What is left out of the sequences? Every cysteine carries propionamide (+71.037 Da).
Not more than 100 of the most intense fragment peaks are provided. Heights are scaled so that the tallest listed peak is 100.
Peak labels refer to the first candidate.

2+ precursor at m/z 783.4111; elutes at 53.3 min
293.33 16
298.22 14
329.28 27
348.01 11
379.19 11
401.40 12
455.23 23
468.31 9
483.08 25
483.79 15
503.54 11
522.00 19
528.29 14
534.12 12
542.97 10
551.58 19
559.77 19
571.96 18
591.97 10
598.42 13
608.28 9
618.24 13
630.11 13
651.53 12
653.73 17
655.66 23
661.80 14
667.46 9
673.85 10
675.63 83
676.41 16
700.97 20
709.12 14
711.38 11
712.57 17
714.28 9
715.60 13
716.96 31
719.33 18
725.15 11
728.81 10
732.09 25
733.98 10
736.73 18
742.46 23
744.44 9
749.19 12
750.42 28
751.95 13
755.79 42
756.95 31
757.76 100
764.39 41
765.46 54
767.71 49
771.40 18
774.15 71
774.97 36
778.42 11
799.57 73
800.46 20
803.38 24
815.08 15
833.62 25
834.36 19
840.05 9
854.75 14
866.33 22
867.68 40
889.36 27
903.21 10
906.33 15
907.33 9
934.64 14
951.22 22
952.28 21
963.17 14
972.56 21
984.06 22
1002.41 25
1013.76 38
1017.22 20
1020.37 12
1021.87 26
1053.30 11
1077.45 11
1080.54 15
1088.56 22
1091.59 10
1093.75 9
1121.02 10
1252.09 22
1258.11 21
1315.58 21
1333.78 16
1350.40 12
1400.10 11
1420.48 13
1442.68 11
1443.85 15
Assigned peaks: 329.28 y3; 528.29 y5; 742.46 y7; 799.57 y8; 1093.75 y10; 298.22 b3-NH3; 455.23 b5-H2O; 750.42 b7-NH3; 1091.59 b11-H2O; 774.15 precursor-H2O^2; 800.46 y8 isotope
Top candidate: SQVGTMYGTLAKGPR [firm]
Modifications: none
Molecular formula: C67H112N20O21S
From protein: NIF system FeS cluster assembly NifU N-terminal domain-containing protein (CPZ25_016670, A0A4P9CB76)
Organism: Eubacterium maltosivorans
Precursor neutral mass: 1564.808 Da
Order not fixed by the main ion series: S1-T5, M6-Y7, T9-L10, A11-K12, G13-R15

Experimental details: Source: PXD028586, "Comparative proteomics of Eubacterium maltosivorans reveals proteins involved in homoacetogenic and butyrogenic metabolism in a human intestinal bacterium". Taxon: Eubacterium maltosivorans. Protease: trypsin. Mass spectrometer LTQ Orbitrap, fragmentation CID. Fragment tolerance: 0.5 m/z.